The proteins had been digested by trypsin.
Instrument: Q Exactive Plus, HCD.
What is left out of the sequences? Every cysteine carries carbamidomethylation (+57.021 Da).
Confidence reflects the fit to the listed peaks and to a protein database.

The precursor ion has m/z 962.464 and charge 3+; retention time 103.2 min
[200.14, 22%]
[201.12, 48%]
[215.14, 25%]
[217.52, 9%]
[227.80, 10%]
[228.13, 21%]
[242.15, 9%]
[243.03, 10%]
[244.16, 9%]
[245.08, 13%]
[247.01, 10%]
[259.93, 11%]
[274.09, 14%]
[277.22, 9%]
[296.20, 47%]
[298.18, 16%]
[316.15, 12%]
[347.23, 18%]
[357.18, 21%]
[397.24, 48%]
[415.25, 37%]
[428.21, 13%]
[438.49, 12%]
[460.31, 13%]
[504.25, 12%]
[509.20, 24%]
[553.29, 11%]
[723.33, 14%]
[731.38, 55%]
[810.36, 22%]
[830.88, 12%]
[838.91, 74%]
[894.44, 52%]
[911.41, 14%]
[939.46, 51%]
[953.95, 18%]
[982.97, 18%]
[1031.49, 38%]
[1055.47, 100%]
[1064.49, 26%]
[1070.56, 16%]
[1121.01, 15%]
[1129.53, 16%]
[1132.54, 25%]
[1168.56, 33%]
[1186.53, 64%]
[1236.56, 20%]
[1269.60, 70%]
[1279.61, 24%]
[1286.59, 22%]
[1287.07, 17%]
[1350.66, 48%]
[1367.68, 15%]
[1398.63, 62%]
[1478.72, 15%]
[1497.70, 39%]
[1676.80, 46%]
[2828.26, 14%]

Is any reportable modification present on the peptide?
No, there is none to report.

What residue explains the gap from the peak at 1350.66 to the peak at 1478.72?
Here the gap is 128.06, a match for glutamine (Q) with its residue mass of 128.06.

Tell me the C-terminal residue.
R, that is, arginine.

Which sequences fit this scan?
VTITVDEYSSNPTQAFTHYNINQSR, probability 99%

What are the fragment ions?
504.25 y4, 731.38 y6, 894.44 y7, 1031.49 y8, 1132.54 y9, 1279.61 y10, 1350.66 y11, 1478.72 y12, 1676.80 y14, 838.91 y14++, 939.46 y16++, 982.97 y17++, 1064.49 y18++, 1186.53 y20++, 1286.59 y22++, 201.12 b2, 415.25 b4, 296.20 b3-H2O, 397.24 b4-H2O, 200.14 internal NI-CO, 215.14 internal TI, 228.13 internal NI, 245.08 internal DE, 316.15 internal TVD

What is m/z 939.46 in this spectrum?
The ion y16++ gives the peak at m/z 939.46; it corresponds to the last 16 residues (SNPTQAFTHYNINQSR), charge 2+.

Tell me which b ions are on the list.
b2 and b4.

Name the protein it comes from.
Metallophosphoesterase MPPED2 (Mpped2, Q9CZJ0), residues 11 to 35.